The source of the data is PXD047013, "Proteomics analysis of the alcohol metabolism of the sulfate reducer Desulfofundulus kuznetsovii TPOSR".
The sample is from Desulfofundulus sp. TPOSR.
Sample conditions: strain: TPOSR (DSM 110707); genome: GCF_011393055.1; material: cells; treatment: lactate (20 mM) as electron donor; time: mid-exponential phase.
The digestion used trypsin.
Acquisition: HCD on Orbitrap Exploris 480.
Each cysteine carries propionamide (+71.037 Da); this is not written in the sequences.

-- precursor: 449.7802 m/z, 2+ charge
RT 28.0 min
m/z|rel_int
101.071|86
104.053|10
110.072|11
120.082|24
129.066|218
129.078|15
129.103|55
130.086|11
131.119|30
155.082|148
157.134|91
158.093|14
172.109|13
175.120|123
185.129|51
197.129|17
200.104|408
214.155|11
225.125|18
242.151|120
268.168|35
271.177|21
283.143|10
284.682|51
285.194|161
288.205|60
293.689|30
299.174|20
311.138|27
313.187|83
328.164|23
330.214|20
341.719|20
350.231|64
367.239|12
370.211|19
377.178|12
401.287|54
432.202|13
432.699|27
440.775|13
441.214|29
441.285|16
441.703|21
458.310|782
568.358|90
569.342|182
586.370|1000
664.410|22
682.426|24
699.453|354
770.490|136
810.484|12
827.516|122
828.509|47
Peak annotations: 175.120 [y1] | 288.205 [y2] | 401.287 [y3] | 458.310 [y4] | 586.370 [y5] | 293.689 [y5++] | 699.453 [y6] | 350.231 [y6++] | 770.490 [y7] | 827.516 [y8] | 129.066 [b2] | 200.104 [b3] | 313.187 [b4] | 158.093 [y1-NH3] | 271.177 [y2-NH3] | 441.285 [y4-NH3] | 569.342 [y5-NH3] | 682.426 [y6-NH3] | 341.719 [y6-NH3++] | 810.484 [y8-NH3] | 101.071 [a2] | 172.109 [a3] | 285.194 [a4] | 440.775 [precursor-H2O++] | 157.134 [internal AL-CO] | 185.129 [internal AL] | 214.155 [internal LQ-CO] | 242.151 [internal LQ] | 299.174 [internal LQG] | 370.211 [internal GALQ]
Sequence: AGALQGLLR, probability 99%
PTMs: none
Theoretical neutral mass: 897.5396 Da
Mass error: +6.9 ppm
Share of listed intensity explained: 85%
Bonds covered: 8 of 8
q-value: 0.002
Order not shown by the fragments: none